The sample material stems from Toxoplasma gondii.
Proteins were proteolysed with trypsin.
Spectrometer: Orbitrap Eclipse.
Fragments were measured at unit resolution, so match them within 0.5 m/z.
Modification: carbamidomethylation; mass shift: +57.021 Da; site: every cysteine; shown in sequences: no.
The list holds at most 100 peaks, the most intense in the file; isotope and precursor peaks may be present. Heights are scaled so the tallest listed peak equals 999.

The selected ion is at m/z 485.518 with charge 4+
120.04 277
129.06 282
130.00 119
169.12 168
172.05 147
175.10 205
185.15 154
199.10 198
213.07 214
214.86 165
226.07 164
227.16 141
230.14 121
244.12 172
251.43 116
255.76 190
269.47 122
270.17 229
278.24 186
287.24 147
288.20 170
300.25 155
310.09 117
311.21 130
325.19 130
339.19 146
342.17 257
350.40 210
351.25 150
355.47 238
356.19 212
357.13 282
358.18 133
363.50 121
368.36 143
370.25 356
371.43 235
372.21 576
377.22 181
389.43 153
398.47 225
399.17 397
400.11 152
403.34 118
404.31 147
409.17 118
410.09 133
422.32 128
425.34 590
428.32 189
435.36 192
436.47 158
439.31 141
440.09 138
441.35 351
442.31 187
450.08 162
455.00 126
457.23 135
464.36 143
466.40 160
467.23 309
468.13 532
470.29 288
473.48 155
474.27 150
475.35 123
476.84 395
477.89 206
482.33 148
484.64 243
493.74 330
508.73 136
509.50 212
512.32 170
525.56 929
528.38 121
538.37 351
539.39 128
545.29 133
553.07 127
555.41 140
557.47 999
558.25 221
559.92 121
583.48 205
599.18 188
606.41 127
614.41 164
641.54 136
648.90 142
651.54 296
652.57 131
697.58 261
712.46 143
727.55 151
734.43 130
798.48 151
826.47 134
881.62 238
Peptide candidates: {"VKELLENPAM[Oxidation]M[Oxidation]LLHLR": "secure"}
Modifications: oxidation on M10 and oxidation on M11 | Theoretical neutral mass: 1938.0431 Da | Intensity explained: 23% | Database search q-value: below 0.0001 | From protein: Dihydrolipoamide acetyltransferase component of pyruvate dehydrogenase complex (TGME49_319920, A0A125YJJ9) | Order not shown by the fragments: V1-E3, P8-M10
Assignments:
m/z 557.47: y9++
m/z 425.34: y3
m/z 372.21: y9+++
m/z 538.37: y4
m/z 651.54: y5
m/z 470.29: b4
m/z 357.13: b3
m/z 583.48: b5
m/z 175.10: y1
m/z 288.20: y2
m/z 614.41: y10++ or y15+++
m/z 798.48: y6
m/z 712.46: b6
m/z 826.47: b7 or b14++
m/z 652.57: y5 isotope
m/z 539.39: y4 isotope